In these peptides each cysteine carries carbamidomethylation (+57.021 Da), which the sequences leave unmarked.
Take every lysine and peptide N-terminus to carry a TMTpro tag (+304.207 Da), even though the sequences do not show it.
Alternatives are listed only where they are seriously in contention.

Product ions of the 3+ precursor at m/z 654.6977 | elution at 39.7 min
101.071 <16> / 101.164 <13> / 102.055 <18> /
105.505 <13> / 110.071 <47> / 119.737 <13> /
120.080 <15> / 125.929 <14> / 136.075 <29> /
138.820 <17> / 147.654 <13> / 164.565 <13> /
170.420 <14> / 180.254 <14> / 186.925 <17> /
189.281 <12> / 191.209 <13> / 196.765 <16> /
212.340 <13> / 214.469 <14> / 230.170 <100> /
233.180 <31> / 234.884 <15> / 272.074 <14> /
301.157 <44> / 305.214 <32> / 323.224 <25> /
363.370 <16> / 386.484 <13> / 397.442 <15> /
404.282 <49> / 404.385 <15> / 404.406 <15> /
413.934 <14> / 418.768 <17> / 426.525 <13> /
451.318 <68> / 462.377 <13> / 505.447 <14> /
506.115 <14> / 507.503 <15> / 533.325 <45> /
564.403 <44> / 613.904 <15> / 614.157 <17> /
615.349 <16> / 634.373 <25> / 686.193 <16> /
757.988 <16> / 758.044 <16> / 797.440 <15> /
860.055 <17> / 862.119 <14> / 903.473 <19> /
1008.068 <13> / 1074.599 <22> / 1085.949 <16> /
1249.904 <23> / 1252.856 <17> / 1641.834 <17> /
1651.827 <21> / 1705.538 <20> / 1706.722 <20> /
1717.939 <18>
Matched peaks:
451.318,y1
564.403,y2
404.282,b1
533.325,b2
634.373,b3
797.440,b4
102.055,imm(E)
136.075,imm(Y)
305.214,intact tag
Proposed peptide: VETYNDESRIK (confidence 99%)
Mods: only the fixed ones; Elemental formula: C73[13C]14H142N18[15N]4O28; Intensity explained: 24%; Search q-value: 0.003; From protein: Replication protein A 70 kDa DNA-binding subunit (RPA1, P27694); Protein's organism: Homo sapiens; Residues whose order the peaks leave open: N5-R9

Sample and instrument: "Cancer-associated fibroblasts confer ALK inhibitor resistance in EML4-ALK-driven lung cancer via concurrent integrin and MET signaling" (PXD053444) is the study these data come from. Organism: Homo sapiens. Conditions of this sample: run type: fraction series; extract: whole proteome (no phospho-enrichment); tmt channels: vehicle (DMSO) or ALK inhibitor (AL1), monoculture or coculture with fibroblasts, 4 replicates each; fraction: 11. Proteolytic enzyme: trypsin. Instrument and fragmentation method: Q Exactive, HCD.